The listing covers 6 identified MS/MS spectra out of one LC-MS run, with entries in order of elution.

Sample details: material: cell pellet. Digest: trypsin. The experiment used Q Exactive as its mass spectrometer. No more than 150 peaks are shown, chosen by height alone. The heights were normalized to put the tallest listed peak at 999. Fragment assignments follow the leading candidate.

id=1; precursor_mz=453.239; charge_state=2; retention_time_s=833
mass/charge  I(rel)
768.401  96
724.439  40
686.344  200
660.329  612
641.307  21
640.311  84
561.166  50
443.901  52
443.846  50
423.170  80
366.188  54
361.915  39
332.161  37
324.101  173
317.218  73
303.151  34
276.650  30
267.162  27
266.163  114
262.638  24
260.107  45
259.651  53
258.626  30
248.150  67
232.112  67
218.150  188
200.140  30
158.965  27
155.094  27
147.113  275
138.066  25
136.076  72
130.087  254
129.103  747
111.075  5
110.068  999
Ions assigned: 147.113 is y1 +K; 218.150 is y2 +A; 317.218 is y3 +V; 640.311 is y5 +YC(cam); 768.401 is y6 +K; 266.163 is b2 +HK; 129.103 is y1-H2O; 130.087 is y1-NH3; 200.140 is y2-H2O; 248.150 is b2-H2O; 423.170 is internal YC(cam)V; 136.076 is imm Y
Ranked matches:
1) HKYC(cam)VAK	secure

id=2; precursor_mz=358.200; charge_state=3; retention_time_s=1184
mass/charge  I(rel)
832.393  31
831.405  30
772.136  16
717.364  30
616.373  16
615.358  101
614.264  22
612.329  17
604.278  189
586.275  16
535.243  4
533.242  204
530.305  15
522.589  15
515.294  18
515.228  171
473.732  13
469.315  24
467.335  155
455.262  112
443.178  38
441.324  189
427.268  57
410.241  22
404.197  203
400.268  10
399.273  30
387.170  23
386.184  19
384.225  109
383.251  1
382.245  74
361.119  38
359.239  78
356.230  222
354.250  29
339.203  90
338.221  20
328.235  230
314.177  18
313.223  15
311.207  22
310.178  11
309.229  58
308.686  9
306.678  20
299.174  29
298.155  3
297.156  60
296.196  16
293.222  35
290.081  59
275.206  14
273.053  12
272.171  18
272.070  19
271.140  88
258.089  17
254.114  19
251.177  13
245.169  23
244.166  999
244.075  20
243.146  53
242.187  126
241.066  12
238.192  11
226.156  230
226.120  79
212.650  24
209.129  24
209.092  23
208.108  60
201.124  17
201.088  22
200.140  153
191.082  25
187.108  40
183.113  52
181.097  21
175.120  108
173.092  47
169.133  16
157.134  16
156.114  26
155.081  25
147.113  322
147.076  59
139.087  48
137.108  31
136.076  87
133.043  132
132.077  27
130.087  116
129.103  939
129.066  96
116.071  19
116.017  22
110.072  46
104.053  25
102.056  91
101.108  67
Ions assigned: 147.113 is y1 +K; 244.166 is y2 +P; 404.197 is y3 +C(cam); 533.242 is y4 +E; 604.278 is y5 +A; 717.364 is y6 +I; 831.405 is y7 +N; 242.187 is b2 +IK; 356.230 is b3 +N; 469.315 is b4 +I; 129.103 is y1-H2O; 130.087 is y1-NH3; 386.184 is y3-H2O; 387.170 is y3-NH3; 515.228 is y4-H2O; 338.221 is b3-H2O; 339.203 is b3-NH3; 226.156 is b4-H2O^2+; 328.235 is a3; 173.092 is internal AE-CO; 201.088 is internal AE; 243.146 is internal KN; 258.089 is internal C(cam)P; 272.070 is internal EC(cam)-H2O; 290.081 is internal EC(cam); 299.174 is internal NIA; 361.119 is internal AEC(cam); 427.268 is internal KNIA; 101.108 is imm K; 102.056 is imm E; 133.043 is imm C(cam); 245.169 is y2 13C
Ranked matches:
1) IKNIAEC(cam)PK	secure
Source protein: Uncharacterized protein (FUT82_06705, A0A0B7GTJ3)

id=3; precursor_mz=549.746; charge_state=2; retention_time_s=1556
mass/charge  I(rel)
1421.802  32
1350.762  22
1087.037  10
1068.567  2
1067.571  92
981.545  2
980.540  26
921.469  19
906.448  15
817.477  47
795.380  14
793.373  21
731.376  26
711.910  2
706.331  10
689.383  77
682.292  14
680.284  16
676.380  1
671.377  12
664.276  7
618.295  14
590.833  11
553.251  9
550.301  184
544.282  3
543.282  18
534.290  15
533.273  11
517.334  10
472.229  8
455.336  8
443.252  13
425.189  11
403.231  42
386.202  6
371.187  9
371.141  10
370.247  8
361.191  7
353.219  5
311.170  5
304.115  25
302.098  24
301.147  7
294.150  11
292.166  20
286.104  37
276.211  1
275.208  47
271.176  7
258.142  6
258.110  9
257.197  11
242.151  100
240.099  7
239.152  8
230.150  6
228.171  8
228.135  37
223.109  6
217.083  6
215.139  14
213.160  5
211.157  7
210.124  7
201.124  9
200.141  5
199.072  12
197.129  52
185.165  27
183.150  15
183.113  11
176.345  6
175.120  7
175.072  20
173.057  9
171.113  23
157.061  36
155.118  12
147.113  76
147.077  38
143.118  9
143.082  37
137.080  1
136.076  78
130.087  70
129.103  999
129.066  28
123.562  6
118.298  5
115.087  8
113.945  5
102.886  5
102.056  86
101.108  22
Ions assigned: 147.113 is y1 +K; 294.150 is y2 +M(ox); 425.189 is y3 +M; 553.251 is y4 +Q; 682.292 is y5 +E; 795.380 is y6 +I; 175.072 is b2 +SS; 304.115 is b3 +E; 129.103 is y1-H2O; 130.087 is y1-NH3; 230.150 is y2-CH4SO; 361.191 is y3-CH4SO; 618.295 is y5-CH4SO; 664.276 is y5-H2O; 731.376 is y6-CH4SO; 157.061 is b2-H2O; 286.104 is b3-H2O; 147.077 is a2; 101.108 is imm K; 102.056 is imm E
Ranked matches:
1) SSEIEQMM(ox)K	probable
Source protein: V-type ATP synthase alpha chain (atpA, A0A0B7GVM1)

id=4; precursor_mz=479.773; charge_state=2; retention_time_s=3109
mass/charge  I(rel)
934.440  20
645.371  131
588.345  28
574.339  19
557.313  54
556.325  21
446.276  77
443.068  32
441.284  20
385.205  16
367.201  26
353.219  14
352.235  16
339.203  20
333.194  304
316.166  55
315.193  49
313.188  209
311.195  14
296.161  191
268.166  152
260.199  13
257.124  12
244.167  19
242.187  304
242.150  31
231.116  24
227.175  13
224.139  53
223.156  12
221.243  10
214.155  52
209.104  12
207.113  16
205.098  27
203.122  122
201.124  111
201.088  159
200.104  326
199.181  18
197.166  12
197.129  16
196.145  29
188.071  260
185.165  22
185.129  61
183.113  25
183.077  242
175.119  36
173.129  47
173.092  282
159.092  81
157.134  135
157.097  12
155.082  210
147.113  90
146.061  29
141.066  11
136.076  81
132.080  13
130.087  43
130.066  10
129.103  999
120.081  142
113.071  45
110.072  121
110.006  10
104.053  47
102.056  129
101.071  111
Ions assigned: 205.098 is y1 +W; 333.194 is y2 +K; 446.276 is y3 +L; 574.339 is y4 +Q; 645.371 is y5 +A; 201.088 is b2 +EA; 385.205 is b4 +IA; 316.166 is y2-NH3; 556.325 is y4-H2O; 557.313 is y4-NH3; 183.077 is b2-H2O; 296.161 is b3-H2O; 367.201 is b4-H2O; 102.056 is a1; 173.092 is a2; 313.188 is internal IAQ; 441.284 is internal AQLK; 101.071 is imm Q; 159.092 is imm W
Ranked matches:
1) EAIAQLKW	secure
Source protein: HEAT repeat domain-containing protein (FUT82_07410, A0A0B7GYE4)

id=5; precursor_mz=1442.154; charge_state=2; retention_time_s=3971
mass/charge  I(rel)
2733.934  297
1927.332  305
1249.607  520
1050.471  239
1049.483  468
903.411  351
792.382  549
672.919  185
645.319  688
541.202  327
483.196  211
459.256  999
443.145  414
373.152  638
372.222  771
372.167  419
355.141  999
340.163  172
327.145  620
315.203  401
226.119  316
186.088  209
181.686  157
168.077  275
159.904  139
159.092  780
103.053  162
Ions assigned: 315.203 is y3 +PAK; 372.222 is y4 +G; 459.256 is y5 +S; 645.319 is y7 +GE; 792.382 is y8 +F; 1049.483 is y10 +EQ; 1249.607 is y12 +SI; 186.088 is b2 +QG; 372.167 is b3 +W; 903.411 is y9-NH3; 168.077 is b2-H2O; 355.141 is b3-NH3; 483.196 is b4-H2O; 541.202 is b5-NH3; 226.119 is internal PQ; 340.163 is internal PQN; 373.152 is internal GWE; 159.092 is imm W
Ranked matches:
1) QGWEGLTESPQNC(cam)FSIEQFGESGPAK	probable
Source protein: Transketolase (tkt, A0A0B7GWP7)

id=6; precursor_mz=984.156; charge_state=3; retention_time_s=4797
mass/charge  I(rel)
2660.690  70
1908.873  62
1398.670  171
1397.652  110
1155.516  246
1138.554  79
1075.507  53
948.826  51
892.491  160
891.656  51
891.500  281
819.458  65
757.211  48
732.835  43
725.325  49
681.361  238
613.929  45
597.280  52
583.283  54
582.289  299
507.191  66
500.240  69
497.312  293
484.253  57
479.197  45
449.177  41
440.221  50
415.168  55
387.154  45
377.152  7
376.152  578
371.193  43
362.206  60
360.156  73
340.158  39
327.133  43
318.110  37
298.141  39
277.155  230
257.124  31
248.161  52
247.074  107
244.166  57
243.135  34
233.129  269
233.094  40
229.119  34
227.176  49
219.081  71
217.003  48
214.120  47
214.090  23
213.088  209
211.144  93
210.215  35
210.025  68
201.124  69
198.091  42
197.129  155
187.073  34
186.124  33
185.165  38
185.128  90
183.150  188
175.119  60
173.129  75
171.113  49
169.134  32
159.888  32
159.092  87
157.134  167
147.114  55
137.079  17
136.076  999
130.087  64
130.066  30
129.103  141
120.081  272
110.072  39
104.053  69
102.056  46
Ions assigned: 147.114 is y1 +K; 248.161 is y2 +T; 362.206 is y3 +N; 582.289 is y5 +GY; 681.361 is y6 +V; 891.500 is y8 +PI; 277.155 is b2 +LY; 440.221 is b3 +Y; 1155.516 is b10; 129.103 is y1-H2O; 130.087 is y1-NH3; 371.193 is internal LEGA; 376.152 is internal PYD; 387.154 is internal EGAE; 507.191 is internal PYDM; 102.056 is imm E; 104.053 is imm M; 136.076 is imm Y; 137.079 is imm Y 13C; 377.152 is internal PYD 13C
Ranked matches:
1) LYYSLEGAEEIIATPYDMPIVGYNTK	probable
Source protein: Alpha-1,4 glucan phosphorylase (glgP, A0A0B7H314)